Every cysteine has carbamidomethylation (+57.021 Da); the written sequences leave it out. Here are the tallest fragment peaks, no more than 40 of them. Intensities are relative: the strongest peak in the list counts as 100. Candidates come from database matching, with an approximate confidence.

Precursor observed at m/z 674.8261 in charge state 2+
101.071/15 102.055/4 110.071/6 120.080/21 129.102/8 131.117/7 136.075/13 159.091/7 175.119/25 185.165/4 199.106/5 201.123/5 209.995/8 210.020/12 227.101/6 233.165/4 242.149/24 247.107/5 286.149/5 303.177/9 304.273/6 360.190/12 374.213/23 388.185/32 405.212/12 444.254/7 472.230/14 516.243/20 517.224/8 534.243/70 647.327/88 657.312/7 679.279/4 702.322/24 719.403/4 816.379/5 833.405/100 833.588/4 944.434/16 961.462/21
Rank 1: [Gln->pyro-Glu]-QYLQWLCAQR (secure, 99%)
Molecular formula: C61H89N17O16S
Precursor mass error: -1.3 ppm
Explained intensity: 79%
Cleavages seen: 7 of 9
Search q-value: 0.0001
Protein match: Domain K-type RNA binding proteins family protein (TGGT1_235930, A0A125YQ53)
Protein positions: 339-348
Taxon: Toxoplasma gondii
Residues the ladder does not order: Q1-L3
Peak annotations:
- 833.405: y6
- 647.327: y5
- 534.243: y4
- 388.185: b3
- 175.119: y1
- 242.149: int. LQ
- 702.322: b5
- 374.213: y3
- 961.462: y7
- 516.243: b4
- 944.434: y7-NH3
- 101.071: imm Q
- 136.075: imm Y
- 360.190: a3
- 405.212: int. YLQ
- 303.177: y2
- 159.091: imm W
- 816.379: y6-NH3
- 286.149: y2-NH3
- 247.107: a2

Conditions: Derived from Toxoplasma gondii GT1. Sample details: material: tachyzoites. The peptides come from proteins digested with trypsin. Spectra from Q Exactive.